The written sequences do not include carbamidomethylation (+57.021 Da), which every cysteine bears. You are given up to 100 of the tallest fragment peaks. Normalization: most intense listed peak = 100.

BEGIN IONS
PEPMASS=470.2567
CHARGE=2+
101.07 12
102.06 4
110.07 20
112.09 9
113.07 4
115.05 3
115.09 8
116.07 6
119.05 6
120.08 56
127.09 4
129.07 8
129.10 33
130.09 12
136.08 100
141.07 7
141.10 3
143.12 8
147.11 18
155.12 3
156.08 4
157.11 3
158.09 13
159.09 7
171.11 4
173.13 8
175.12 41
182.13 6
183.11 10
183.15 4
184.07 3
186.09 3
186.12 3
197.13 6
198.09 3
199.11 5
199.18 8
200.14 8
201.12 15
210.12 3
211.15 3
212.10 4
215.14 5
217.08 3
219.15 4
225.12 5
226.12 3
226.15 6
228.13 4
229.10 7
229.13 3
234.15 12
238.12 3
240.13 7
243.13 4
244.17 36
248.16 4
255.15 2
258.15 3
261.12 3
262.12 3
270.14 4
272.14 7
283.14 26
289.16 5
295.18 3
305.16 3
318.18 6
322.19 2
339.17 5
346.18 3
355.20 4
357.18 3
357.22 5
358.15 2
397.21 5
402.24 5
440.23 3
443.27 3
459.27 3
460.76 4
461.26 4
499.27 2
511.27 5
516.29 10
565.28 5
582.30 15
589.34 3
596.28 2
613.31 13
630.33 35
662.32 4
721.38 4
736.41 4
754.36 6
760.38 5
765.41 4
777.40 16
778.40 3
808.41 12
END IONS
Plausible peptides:
1) QVVMAYTK: strong, 90%
Elemental formula: C42H70N10O12S | Explained intensity: 25% | Bond coverage: 4 of 7 | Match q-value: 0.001 | Protein match: Uncharacterized protein (NCU05010, Q7RWC8) | Taxon: Neurospora crassa | Precursor neutral mass: 938.499 Da
Peaks accounted for:
immonium Y	136.08
y1-H2O	129.10
y1	147.11
y5	613.31
y1-NH3	130.09
a1	101.07
a2	200.14
b5-H2O	511.27
y2	248.16
b2	228.13
b2-H2O	210.12
b4-H2O	440.23
y5-NH3	596.28

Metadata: organism=Neurospora crassa. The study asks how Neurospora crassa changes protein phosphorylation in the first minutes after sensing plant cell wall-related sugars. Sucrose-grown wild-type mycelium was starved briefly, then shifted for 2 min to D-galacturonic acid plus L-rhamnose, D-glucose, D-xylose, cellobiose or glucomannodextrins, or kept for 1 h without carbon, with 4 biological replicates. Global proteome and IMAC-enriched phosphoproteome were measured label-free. Sample details: strain: FGSC 2489; genotype: wild type; medium: Vogel's salts, pre-grown on 2% sucrose; treatment: cellobiose; dose: 0.5%; time: 2 minute. Proteolysis was carried out with trypsin. MS instrument: Q Exactive.